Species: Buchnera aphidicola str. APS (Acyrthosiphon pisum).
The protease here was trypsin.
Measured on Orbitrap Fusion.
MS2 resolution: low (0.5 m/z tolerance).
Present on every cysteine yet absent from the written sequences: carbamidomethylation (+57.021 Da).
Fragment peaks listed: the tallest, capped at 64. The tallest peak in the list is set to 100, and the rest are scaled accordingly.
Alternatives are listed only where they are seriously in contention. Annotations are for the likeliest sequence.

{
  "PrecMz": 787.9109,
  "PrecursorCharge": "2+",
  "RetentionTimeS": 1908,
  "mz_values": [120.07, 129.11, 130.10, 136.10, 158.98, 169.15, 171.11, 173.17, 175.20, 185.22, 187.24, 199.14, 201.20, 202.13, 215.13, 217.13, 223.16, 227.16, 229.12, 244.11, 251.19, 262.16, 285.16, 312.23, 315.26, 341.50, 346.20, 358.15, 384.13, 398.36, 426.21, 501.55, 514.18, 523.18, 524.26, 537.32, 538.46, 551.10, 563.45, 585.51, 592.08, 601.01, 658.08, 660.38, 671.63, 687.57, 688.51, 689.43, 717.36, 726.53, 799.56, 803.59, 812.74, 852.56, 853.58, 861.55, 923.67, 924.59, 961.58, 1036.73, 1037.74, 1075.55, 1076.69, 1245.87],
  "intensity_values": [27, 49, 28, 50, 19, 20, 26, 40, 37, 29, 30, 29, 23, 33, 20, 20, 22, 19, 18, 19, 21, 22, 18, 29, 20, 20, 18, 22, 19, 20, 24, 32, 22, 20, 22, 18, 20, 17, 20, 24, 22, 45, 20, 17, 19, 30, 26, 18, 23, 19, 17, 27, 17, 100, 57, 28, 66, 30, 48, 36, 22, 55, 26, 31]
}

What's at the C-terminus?
Arginine, i.e. R.

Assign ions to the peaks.
- 175.20: y_1 +R
- 262.16: y_2 +S
- 803.59: y_7
- 961.58: y_9 +SA
- 1075.55: y_10 +N
- 538.46: y_10²⁺
- 1245.87: y_12 +GL
- 217.13: b_2 +ES
- 199.14: b_2-H2O
- 312.23: b_3-H2O
- 1076.69: y_10 isotope

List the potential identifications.
ESIGLNSANSINISR
Match probability: 0.99
Alternatives: n/a